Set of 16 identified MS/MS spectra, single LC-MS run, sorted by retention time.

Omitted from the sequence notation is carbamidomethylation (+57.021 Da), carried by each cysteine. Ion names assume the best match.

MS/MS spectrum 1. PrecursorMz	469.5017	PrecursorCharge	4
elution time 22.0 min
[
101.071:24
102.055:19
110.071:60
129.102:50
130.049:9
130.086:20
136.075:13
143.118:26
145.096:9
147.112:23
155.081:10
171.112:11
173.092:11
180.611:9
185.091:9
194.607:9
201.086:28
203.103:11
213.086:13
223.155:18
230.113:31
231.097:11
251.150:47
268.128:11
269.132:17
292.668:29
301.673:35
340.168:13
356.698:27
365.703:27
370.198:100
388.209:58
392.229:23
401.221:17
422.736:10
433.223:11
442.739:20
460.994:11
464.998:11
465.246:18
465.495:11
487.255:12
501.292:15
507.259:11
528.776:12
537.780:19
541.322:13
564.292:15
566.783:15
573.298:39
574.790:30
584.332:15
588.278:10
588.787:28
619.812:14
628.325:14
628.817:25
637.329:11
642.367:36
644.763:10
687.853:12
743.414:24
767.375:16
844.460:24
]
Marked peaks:
* 101.07 = imm Q
* 102.06 = imm E
* 110.07 = imm H
* 129.10 = y1-H2O+
* 130.09 = y1-NH3+
* 145.10 = internal-AT-CO
* 147.11 = y1+
* 155.08 = internal-AT-H2O
* 173.09 = internal-AT
* 185.09 = internal-TT-H2O
* 194.61 = b3++
* 203.10 = internal-TT
* 213.09 = internal-TE-H2O
* 223.16 = a2+
* 230.11 = internal-TQ
* 231.10 = internal-TE
* 251.15 = b2+
* 292.67 = b5-H2O++
* 301.67 = b5++
* 356.70 = b6-H2O++
* 365.70 = b6++
* 370.20 = b3-H2O+
* 388.21 = b3+
* 401.22 = b7++
* 422.74 = y7++
* 442.74 = b8-H2O++
* 465.00 = parent-H2O++++
* 465.25 = parent-NH3++++
* 465.50 = parent-NH3++++ isotope
* 487.26 = y8++
* 501.29 = b4+
* 507.26 = b9-H2O++
* 528.78 = y9-H2O++
* 537.78 = y9++
* 541.32 = y4+
* 564.29 = y10-H2O++
* 573.30 = y10++
* 584.33 = b5-H2O+
* 628.33 = y11-H2O++
* 628.82 = y11-NH3++
* 637.33 = y11++
* 642.37 = y5+
* 687.85 = y12++
* 743.41 = y6+
* 844.46 = y7+
Putative IDs:
1) HIHITQATETTTTRHK - 0.99

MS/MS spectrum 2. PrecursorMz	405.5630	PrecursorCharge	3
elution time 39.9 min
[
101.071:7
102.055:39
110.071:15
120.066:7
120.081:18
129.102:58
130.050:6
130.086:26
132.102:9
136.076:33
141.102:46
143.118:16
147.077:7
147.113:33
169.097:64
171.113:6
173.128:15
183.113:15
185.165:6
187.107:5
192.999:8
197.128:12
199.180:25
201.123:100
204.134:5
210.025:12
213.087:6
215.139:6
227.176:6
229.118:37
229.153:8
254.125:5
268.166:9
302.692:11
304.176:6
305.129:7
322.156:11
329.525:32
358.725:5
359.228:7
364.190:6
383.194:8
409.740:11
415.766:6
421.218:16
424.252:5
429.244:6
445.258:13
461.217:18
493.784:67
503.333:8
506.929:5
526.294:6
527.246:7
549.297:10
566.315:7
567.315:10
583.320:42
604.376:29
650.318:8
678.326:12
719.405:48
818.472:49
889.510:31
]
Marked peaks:
* 102.06 = imm E
* 129.10 = y1-H2O+
* 130.09 = y1-NH3+
* 141.10 = internal-PA-CO
* 143.12 = internal-AV-CO
* 147.11 = y1+
* 169.10 = internal-PA
* 171.11 = internal-AV
* 201.12 = a2+
* 229.12 = b2+
* 268.17 = internal-PAV
* 302.69 = y5++
* 329.53 = y9+++
* 383.19 = internal-PAVD
* 409.74 = y7++
* 445.26 = y8++
* 493.78 = y9++
* 503.33 = y4+
* 549.30 = y10-H2O++
* 604.38 = y5+
* 719.41 = y6+
* 818.47 = y7+
* 889.51 = y8+
Putative IDs:
1) VEPAVDTSRIK - 0.99

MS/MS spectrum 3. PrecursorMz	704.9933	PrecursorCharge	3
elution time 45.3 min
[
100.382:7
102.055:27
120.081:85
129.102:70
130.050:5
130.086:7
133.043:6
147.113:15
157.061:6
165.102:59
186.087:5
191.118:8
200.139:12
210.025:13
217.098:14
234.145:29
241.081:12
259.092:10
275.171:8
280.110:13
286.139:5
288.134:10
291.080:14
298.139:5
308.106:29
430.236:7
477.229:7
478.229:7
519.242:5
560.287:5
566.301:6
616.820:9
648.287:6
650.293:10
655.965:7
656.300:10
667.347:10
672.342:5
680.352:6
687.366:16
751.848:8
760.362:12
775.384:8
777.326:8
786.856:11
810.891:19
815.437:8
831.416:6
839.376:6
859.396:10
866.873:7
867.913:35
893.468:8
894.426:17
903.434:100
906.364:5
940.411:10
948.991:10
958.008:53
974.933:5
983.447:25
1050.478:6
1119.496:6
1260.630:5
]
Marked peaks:
* 102.06 = imm E
* 120.08 = imm F
* 129.10 = y1-H2O+
* 130.09 = y1-NH3+
* 133.04 = imm C(cam)
* 147.11 = y1+
* 186.09 = internal-AN
* 234.15 = y2+
* 280.11 = a2+
* 308.11 = b2+
* 477.23 = y5+
* 566.30 = y10++
* 655.97 = y17+++
* 656.30 = y17+++ isotope
* 680.35 = y12++
* 687.37 = y7+
* 751.85 = y13-NH3++
* 760.36 = y13++
* 810.89 = y14++
* 859.40 = y15-NH3++
* 867.91 = y15++
* 894.43 = y16-H2O++
* 903.43 = y16++
* 940.41 = b16++
* 974.93 = b17-H2O++
* 983.45 = y17++
* 1260.63 = y11+
Putative IDs:
1) FCANTCVECRKPIGADSK - 0.99

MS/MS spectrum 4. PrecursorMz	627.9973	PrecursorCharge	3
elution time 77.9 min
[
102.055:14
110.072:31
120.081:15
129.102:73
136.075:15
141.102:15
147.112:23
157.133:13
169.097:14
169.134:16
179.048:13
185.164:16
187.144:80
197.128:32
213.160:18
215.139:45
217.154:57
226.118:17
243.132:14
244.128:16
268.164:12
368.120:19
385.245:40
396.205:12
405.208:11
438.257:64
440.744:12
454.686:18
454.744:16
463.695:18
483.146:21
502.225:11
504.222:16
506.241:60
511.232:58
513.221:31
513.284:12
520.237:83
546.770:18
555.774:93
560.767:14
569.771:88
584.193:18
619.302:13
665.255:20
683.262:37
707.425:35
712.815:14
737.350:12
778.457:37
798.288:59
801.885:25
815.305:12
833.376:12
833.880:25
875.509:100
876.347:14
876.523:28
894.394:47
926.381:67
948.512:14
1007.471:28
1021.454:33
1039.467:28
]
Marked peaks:
* 102.06 = imm E
* 110.07 = imm H
* 129.10 = y1-H2O+
* 136.08 = imm Y
* 147.11 = y1+
* 226.12 = internal-PAG
* 438.26 = y8++
* 707.43 = y6+
* 778.46 = y7+
* 875.51 = y8+
* 894.39 = b9+
* 1007.47 = b10+
Putative IDs:
1) LSHEGPGSELPAGALYRK - 0.90

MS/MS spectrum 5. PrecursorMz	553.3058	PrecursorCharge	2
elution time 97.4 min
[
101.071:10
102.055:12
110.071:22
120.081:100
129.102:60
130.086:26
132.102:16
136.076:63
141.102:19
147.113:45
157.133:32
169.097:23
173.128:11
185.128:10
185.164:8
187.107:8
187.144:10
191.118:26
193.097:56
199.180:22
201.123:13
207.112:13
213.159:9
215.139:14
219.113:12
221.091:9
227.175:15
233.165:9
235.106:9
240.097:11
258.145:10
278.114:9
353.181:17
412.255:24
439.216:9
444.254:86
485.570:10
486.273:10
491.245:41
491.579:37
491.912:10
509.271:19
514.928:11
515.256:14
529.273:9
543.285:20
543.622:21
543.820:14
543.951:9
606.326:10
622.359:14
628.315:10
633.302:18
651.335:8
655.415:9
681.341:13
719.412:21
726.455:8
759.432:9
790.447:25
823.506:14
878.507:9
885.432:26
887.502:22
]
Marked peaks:
* 101.07 = imm Q
* 120.08 = imm F
* 129.10 = y1-H2O+
* 130.09 = y1-NH3+
* 147.11 = y1+
* 191.12 = a2+
* 219.11 = b2+
* 412.26 = y8-CH4SO++
* 444.25 = y8++
* 606.33 = y5+
* 628.32 = internal-PAIM(ox)QA
* 655.42 = y6-CH4SO+
* 719.41 = y6+
* 726.46 = y7-CH4SO+
* 790.45 = y7+
* 823.51 = y8-CH4SO+
* 887.50 = y8+
Putative IDs:
1) FAPAIM(ox)QALK - 0.99

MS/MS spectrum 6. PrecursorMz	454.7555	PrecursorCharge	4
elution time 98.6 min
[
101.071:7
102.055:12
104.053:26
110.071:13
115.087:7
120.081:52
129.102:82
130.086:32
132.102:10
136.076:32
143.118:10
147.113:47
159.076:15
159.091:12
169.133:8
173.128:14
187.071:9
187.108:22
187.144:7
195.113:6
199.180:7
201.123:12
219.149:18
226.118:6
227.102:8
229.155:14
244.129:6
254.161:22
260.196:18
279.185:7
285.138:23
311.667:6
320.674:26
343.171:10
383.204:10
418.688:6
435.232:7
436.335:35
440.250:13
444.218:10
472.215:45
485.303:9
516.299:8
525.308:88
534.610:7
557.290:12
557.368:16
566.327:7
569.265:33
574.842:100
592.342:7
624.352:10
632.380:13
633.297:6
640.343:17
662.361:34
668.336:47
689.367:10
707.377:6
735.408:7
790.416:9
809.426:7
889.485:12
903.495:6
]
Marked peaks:
* 101.07 = imm Q
* 102.06 = imm E
* 129.10 = y1-H2O+
* 130.09 = y1-NH3+
* 136.08 = imm Y
* 147.11 = y1+
* 159.08 = a2+
* 187.07 = b2+
* 227.10 = internal-EP
* 260.20 = y2+
* 285.14 = b5++
* 343.17 = b3+
* 383.20 = internal-REP
* 444.22 = a4+
* 472.22 = b4+
* 516.30 = y9-H2O++
* 525.31 = y9++
* 566.33 = y10-NH3++
* 569.27 = b5+
* 574.84 = y10++
* 640.34 = a6+
* 668.34 = b6+
Putative IDs:
1) DAREPVVGARYIQTLK - 0.99

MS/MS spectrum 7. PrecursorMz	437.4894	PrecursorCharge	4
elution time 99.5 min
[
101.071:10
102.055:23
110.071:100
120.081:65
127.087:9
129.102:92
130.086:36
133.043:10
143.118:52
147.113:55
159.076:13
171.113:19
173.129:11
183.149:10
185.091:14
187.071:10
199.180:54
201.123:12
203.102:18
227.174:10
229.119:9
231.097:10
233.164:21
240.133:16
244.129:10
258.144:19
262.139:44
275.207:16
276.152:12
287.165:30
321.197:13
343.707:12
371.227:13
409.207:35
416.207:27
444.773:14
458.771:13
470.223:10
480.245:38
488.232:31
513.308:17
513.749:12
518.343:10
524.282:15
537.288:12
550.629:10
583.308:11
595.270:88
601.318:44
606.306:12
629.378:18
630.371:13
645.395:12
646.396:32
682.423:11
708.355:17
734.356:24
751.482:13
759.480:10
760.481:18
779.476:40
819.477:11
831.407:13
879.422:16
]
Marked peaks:
* 102.06 = imm E
* 110.07 = imm H
* 129.10 = y1-H2O+
* 130.09 = y1-NH3+
* 147.11 = y1+
* 183.15 = a2+
* 203.10 = y3++
* 258.14 = y2-H2O+
* 276.15 = y2+
* 416.21 = y7++
* 458.77 = b8++
* 550.63 = y14+++
* 734.36 = y6+
* 751.48 = a7+
* 779.48 = b7+
* 831.41 = y7+
Putative IDs:
1) PLARDLLHPSLEEEK - 0.99

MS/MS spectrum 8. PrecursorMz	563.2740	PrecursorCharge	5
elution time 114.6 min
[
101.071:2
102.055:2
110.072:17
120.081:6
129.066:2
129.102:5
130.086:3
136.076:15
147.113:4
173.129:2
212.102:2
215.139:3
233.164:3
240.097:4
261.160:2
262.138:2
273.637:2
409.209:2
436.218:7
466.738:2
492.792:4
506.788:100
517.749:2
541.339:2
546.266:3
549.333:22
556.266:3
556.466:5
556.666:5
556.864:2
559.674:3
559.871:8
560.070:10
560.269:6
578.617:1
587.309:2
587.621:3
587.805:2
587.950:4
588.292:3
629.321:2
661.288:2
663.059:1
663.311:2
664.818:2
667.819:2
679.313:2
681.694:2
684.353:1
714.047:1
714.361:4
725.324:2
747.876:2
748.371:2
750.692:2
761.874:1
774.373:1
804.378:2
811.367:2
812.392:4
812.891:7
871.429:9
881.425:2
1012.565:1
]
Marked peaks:
* 101.07 = a1+
* 102.06 = imm E
* 110.07 = imm H
* 120.08 = imm F
* 129.10 = y1-H2O+
* 130.09 = y1-NH3+
* 136.08 = imm Y
* 147.11 = y1+
* 240.10 = b2-NH3+
* 262.14 = y2+
* 273.64 = y4++
* 409.21 = y3+
* 436.22 = y7++
* 466.74 = b8-H2O++
* 517.75 = y8++
* 546.27 = y4+
* 559.67 = parent-H2O^5
* 559.87 = parent-NH3^5
* 560.07 = parent-NH3^5 isotope
* 560.27 = parent-NH3^5 2nd isotope
* 587.31 = b10-H2O++
* 587.81 = b10-NH3++
* 661.29 = y5+
* 679.31 = y11++
* 725.32 = internal-PLDHFD
* 747.88 = b13-H2O++
* 748.37 = b13-NH3++
* 774.37 = y6+
* 811.37 = y13++
* 812.39 = b14-H2O++
* 812.89 = b14-NH3++
* 871.43 = y7+
* 881.43 = b15-NH3++
Putative IDs:
1) QQESLARHLQTYGEHYPLDHFDK - 0.90

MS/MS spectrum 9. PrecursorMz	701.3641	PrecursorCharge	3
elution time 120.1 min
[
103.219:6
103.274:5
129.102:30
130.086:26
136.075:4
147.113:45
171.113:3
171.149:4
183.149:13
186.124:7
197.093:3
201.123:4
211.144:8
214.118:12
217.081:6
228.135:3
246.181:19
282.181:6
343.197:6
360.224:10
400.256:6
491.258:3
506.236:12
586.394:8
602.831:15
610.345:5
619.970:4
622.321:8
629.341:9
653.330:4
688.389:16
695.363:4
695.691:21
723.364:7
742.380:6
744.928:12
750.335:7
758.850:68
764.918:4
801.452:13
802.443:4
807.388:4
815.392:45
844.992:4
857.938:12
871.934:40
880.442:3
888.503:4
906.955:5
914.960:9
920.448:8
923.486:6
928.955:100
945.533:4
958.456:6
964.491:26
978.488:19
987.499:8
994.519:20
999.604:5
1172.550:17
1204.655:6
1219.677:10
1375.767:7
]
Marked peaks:
* 129.10 = y1-H2O+
* 130.09 = y1-NH3+
* 136.08 = imm Y
* 147.11 = y1+
* 186.12 = internal-NV-CO
* 214.12 = internal-NV
* 217.08 = b2+
* 228.14 = internal-LN
* 246.18 = y2+
* 343.20 = y3-NH3+
* 360.22 = y3+
* 491.26 = b8++
* 586.39 = y5+
* 629.34 = y15+++
* 695.36 = parent-H2O+++
* 695.69 = parent-NH3+++
* 750.34 = b12-NH3++
* 758.85 = b12++
* 807.39 = b7-H2O+
* 815.39 = b13++
* 871.93 = b14++
* 920.45 = b15-NH3++
* 928.96 = b15++
* 978.49 = b16++
Putative IDs:
1) SEMARHLREYQDLLNVK - 0.90

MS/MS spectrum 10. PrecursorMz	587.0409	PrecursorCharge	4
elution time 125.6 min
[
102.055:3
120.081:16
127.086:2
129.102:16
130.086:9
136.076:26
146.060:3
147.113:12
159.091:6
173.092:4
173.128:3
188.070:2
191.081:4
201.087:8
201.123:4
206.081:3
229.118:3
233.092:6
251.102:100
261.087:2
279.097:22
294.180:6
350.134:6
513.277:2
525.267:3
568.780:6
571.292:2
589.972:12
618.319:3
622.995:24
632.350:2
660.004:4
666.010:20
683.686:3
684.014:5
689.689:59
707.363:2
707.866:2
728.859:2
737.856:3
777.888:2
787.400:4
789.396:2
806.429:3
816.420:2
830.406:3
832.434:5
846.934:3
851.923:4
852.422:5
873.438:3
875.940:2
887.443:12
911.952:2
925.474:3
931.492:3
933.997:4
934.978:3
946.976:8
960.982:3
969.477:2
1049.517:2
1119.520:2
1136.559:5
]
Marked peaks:
* 102.06 = imm E
* 120.08 = imm F
* 129.10 = y1-H2O+
* 130.09 = y1-NH3+
* 136.08 = imm Y
* 147.11 = y1+
* 159.09 = imm W
* 173.09 = internal-AE-CO
* 201.09 = internal-AE
* 201.12 = internal-EV-CO
* 229.12 = internal-EV
* 251.10 = a2+
* 261.09 = b2-H2O+
* 279.10 = b2+
* 294.18 = y2+
* 350.13 = b3+
* 525.27 = y9++
* 568.78 = y10++
* 589.97 = y16+++
* 618.32 = y11++
* 623.00 = y17+++
* 666.01 = y18+++
* 689.69 = y19+++
* 777.89 = y14++
* 789.40 = y7-NH3+
* 806.43 = y7+
* 846.93 = y15-H2O++
* 875.94 = y16-NH3++
* 925.47 = y17-NH3++
* 934.00 = y17++
* 1049.52 = y9+
* 1136.56 = y10+
Putative IDs:
1) DYAEVGRVGYVSGWGRNANFK - 0.99

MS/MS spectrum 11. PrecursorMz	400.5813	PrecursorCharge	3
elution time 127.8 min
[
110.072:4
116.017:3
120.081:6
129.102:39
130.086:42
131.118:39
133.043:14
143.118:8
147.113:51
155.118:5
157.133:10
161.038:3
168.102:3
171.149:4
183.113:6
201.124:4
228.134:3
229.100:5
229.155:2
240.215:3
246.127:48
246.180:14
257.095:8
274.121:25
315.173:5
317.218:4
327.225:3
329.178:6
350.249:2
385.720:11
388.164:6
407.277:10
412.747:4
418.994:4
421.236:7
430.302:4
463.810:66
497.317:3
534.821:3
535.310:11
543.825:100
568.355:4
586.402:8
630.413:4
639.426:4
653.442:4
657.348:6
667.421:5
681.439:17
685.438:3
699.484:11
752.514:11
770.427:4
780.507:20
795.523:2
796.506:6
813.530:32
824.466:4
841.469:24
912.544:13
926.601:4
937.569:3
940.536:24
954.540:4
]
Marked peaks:
* 129.10 = y1-H2O+
* 130.09 = y1-NH3+
* 133.04 = imm C(cam)
* 147.11 = y1+
* 228.13 = internal-LN
* 229.16 = y2-NH3+
* 246.13 = a2+
* 246.18 = y2+
* 274.12 = b2+
* 317.22 = y3+
* 350.25 = y6++
* 385.72 = b6++
* 388.16 = internal-CLN
* 430.30 = y4+
* 463.81 = y8++
* 497.32 = internal-LNIR
* 535.31 = y9-NH3++
* 543.83 = y9++
* 586.40 = y5+
* 699.48 = y6+
* 770.43 = b6+
* 796.51 = y7-NH3+
* 813.53 = y7+
* 926.60 = y8+
Putative IDs:
1) LCLNIRLAVK - 0.99

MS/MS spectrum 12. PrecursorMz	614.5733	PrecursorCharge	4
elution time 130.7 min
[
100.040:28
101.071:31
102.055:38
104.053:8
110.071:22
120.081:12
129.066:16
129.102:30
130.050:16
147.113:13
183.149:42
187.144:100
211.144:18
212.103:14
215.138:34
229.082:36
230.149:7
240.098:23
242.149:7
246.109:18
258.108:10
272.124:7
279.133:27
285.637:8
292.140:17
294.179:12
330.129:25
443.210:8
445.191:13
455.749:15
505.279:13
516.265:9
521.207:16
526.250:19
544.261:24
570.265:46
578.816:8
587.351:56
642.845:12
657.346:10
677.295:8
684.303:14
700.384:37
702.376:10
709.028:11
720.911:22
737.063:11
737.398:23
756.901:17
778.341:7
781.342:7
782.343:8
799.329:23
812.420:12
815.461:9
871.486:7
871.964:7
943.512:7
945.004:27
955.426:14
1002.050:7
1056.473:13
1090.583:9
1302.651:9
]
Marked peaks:
* 100.04 = b1+
* 101.07 = imm Q
* 102.06 = imm E
* 110.07 = imm H
* 120.08 = imm F
* 129.10 = y1-H2O+
* 147.11 = y1+
* 229.08 = b2+
* 294.18 = y5++
* 587.35 = y5+
* 700.38 = y18+++
* 702.38 = y6+
* 815.46 = y7+
* 943.51 = y8+
* 945.00 = y16++
* 1090.58 = y9+
Putative IDs:
1) (ac)-GEQPIFSTRAHVFQIDPNTKK - 0.99

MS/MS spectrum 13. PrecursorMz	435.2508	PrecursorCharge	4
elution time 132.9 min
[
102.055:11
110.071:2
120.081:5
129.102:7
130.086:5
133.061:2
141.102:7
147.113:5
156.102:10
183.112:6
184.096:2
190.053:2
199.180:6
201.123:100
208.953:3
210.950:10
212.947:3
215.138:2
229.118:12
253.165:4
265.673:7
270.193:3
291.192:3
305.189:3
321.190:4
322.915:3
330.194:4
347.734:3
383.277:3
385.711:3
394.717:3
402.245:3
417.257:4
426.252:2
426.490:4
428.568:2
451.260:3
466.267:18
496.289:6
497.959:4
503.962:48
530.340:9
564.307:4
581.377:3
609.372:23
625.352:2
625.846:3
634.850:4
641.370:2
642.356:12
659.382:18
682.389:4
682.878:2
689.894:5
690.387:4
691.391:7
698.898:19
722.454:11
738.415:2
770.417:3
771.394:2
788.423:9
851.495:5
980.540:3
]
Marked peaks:
* 102.06 = imm E
* 129.10 = y1-H2O+
* 130.09 = y1-NH3+
* 147.11 = y1+
* 201.12 = a2+
* 229.12 = b2+
* 265.67 = y4++
* 270.19 = internal-LR
* 321.19 = y5-H2O++
* 330.19 = y5++
* 383.28 = internal-LLR
* 385.71 = y6-H2O++
* 394.72 = y6++
* 417.26 = y3+
* 451.26 = y7++
* 466.27 = y11+++
* 496.29 = internal-LRPE
* 503.96 = y12+++
* 530.34 = y4+
* 564.31 = y9++
* 641.37 = y5-H2O+
* 642.36 = y10++
* 659.38 = y5+
* 689.89 = y11-H2O++
* 690.39 = y11-NH3++
* 698.90 = y11++
* 770.42 = y6-H2O+
* 771.39 = y6-NH3+
* 788.42 = y6+
Putative IDs:
1) DILLRPELEELRNK - 0.99

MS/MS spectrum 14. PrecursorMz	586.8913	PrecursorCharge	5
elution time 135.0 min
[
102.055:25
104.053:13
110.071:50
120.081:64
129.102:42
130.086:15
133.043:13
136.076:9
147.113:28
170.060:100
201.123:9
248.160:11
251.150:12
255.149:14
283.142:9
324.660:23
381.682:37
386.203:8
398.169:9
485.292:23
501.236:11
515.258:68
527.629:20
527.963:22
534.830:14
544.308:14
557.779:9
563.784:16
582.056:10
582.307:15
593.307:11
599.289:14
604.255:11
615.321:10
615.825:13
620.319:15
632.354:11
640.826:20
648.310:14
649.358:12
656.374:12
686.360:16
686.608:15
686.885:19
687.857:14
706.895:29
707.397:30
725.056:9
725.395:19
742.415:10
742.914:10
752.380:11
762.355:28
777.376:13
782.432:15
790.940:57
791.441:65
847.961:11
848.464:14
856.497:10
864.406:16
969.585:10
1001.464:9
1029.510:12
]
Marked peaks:
* 102.06 = imm E
* 110.07 = imm H
* 120.08 = imm F
* 129.10 = y1-H2O+
* 130.09 = y1-NH3+
* 136.08 = imm Y
* 147.11 = y1+
* 201.12 = y2-NH3+
* 501.24 = y9++
* 515.26 = b9++
* 557.78 = y10++
* 563.78 = b10++
* 640.83 = b12-H2O++
* 687.86 = y12++
* 752.38 = y13++
* 777.38 = y7+
* 864.41 = y8+
* 1001.46 = y9+
* 1029.51 = b9+
Putative IDs:
1) AIRTTAHYDPATEEFIIHSPDFEAAK - 0.90

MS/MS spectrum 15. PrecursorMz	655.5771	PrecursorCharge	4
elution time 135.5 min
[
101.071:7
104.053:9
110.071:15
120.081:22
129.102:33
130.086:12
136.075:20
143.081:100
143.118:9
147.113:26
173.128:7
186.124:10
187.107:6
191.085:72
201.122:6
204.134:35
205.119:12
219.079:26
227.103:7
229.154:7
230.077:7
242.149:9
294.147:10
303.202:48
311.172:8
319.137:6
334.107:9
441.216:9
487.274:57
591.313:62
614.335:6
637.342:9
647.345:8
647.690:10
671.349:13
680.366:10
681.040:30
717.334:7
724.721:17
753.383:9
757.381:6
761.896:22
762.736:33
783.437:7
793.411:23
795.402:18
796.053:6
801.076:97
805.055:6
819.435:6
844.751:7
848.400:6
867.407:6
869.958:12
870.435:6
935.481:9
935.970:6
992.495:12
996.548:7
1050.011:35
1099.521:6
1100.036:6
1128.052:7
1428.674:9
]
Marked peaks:
* 101.07 = imm Q
* 104.05 = imm M
* 129.10 = y1-H2O+
* 130.09 = y1-NH3+
* 147.11 = y1+
* 173.13 = internal-TV-CO
* 186.12 = y2-H2O+
* 187.11 = y2-NH3+
* 191.09 = a2+
* 201.12 = internal-TV
* 204.13 = y2+
* 219.08 = b2+
* 227.10 = internal-PE
* 230.08 = internal-DN
* 303.20 = y3+
* 334.11 = b3+
* 487.27 = y9++
* 614.34 = y17+++
* 680.37 = y13++
* 681.04 = y19+++
* 724.72 = y20+++
* 762.74 = y21+++
* 793.41 = y15++
* 801.08 = y22+++
* 844.75 = y23+++
Putative IDs:
1) SMDNMTVRVPETVADARQSIDVGK - 0.99

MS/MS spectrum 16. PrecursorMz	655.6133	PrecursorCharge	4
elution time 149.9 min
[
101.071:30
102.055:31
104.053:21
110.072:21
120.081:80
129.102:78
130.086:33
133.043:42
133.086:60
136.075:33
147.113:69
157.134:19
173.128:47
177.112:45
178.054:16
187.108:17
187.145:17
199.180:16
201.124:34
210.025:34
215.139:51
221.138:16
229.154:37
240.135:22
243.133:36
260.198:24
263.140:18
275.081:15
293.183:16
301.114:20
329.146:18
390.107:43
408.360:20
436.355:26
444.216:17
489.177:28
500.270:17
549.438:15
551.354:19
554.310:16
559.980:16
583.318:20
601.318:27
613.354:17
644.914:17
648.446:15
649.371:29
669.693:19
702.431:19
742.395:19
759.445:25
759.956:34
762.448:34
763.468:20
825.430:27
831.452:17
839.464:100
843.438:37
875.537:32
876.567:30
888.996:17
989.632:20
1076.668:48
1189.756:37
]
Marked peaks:
* 102.06 = imm E
* 120.08 = imm F
* 129.10 = y1-H2O+
* 130.09 = y1-NH3+
* 133.04 = imm C(cam)
* 147.11 = y1+
* 173.13 = internal-TV-CO
* 177.11 = b3-H2O++
* 187.15 = y3++
* 201.12 = internal-TV
* 215.14 = a2+
* 243.13 = b2+
* 260.20 = y2+
* 275.08 = internal-CN
* 329.15 = internal-NDV
* 390.11 = internal-CND
* 489.18 = internal-VCND
* 500.27 = b4+
* 559.98 = y14+++
* 613.35 = b5+
* 644.91 = y11++
* 648.45 = y5+
* 669.69 = y17+++
* 702.43 = y12++
* 742.40 = b6+
* 759.45 = y13++
* 763.47 = y6+
* 825.43 = b7-H2O+
* 839.46 = y14++
* 843.44 = b7+
* 876.57 = y7+
* 889.00 = y15++
* 989.63 = y8+
* 1076.67 = y9+
* 1189.76 = y10+
Putative IDs:
1) IEKELETVCNDVLSLLDKFLIK - 0.99

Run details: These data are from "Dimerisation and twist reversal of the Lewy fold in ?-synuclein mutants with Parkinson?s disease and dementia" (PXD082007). Taxon: Homo sapiens. Recorded for this sample: material: brain; extract: sarkosyl-insoluble fraction; method: label-free LC-MS/MS, Q Exactive Plus. Protein digestion was performed with trypsin. Fragmentation = HCD.